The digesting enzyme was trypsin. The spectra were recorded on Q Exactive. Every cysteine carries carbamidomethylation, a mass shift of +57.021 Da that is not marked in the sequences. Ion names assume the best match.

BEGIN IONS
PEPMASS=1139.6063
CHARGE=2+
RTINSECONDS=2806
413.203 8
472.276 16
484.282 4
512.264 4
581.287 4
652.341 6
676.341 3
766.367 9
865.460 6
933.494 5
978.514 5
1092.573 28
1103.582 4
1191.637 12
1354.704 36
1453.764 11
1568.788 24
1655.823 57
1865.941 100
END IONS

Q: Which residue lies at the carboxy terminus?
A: That is lysine (K).

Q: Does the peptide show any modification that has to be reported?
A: No, there is none to report.

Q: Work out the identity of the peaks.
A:
413.203	int. PISD
581.287	y5
652.341	y6
766.367	y7
933.494	y17^2+
978.514	y9
1092.573	y10
1191.637	y11
1354.704	y12
1453.764	y13
1568.788	y14
1655.823	y15
1865.941	y17

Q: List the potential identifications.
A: GIIEPISDVYVNLVNADFTAK (99%)

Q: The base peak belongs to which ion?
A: The peak at m/z 1865.941 is y17: the last 17 residues (PISDVYVNLVNADFTAK), charge 1+.

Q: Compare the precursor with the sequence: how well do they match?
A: Error +3.9 ppm vs. calculated m/z 1139.6019.